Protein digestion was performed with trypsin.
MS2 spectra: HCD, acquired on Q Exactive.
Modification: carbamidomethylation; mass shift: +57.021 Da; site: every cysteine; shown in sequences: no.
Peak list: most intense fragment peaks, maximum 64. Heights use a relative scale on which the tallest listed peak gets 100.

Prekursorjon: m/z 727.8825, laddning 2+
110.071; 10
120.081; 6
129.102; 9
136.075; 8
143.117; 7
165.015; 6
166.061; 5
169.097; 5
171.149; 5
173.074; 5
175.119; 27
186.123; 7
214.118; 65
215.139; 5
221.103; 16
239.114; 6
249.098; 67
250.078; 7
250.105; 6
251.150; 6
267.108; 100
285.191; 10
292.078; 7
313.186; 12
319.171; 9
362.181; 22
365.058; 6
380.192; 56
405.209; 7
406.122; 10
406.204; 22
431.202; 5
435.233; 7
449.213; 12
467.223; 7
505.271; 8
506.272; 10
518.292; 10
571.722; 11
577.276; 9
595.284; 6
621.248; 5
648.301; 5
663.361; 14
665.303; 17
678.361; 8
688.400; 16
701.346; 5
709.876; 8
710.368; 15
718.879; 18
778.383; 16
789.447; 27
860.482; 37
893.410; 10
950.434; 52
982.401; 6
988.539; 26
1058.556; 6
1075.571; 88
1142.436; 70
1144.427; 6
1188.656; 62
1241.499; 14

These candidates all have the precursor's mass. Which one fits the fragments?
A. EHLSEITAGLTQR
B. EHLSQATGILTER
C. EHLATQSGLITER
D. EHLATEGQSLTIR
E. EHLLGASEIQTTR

B fits best. Tally of matched b and y ions: 8 for A, 14 for B, 9 for C, 6 for D and 7 for E.

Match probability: 0.99
Interpreted peaks:
y1+ 175.119
y3+ 405.209
y4+ 518.292
y6+ 688.400
y7+ 789.447
y8+ 860.482
y9+ 988.539
y10+ 1075.571
y11+ 1188.656
y12++ 663.361
b2+ 267.108
b3+ 380.192
b4+ 467.223
b5+ 595.284
b2-H2O+ 249.098
b3-H2O+ 362.181
b4-H2O+ 449.213
b5-H2O+ 577.276
a2+ 239.114
parent-H2O++ 718.879
internal LT 215.139
internal HL 251.150
immonium H 110.071